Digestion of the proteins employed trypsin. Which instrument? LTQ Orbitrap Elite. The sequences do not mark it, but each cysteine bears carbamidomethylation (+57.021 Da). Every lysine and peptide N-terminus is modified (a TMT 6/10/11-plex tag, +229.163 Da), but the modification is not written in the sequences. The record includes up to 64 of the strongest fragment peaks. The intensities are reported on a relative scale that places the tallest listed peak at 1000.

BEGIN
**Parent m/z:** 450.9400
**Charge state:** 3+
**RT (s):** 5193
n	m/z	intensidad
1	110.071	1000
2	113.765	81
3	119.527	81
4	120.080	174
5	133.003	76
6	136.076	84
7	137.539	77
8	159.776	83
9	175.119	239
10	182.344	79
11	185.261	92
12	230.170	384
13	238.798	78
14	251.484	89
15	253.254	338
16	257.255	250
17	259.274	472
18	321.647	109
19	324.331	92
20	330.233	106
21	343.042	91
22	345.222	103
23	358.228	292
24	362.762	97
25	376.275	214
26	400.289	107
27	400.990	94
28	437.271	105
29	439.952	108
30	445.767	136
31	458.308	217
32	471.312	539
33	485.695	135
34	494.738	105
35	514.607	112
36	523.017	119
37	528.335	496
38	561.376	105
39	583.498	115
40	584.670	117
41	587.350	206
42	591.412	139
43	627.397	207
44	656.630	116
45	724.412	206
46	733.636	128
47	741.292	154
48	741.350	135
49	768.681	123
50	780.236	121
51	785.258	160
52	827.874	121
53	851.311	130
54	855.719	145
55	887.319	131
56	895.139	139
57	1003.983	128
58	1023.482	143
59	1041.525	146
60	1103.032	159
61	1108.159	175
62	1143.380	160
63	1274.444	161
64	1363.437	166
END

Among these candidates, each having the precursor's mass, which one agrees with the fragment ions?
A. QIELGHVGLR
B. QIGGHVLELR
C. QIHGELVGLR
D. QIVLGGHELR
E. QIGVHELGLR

QIGVHELGLR, candidate E.

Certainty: firm
Labelled peaks:
imm H	110.071
y1	175.119
tag ion	230.170
a1	330.233
y3	345.222
b1	358.228
y4	458.308
b2	471.312
b3	528.335
y5	587.350
b4	627.397
y6	724.412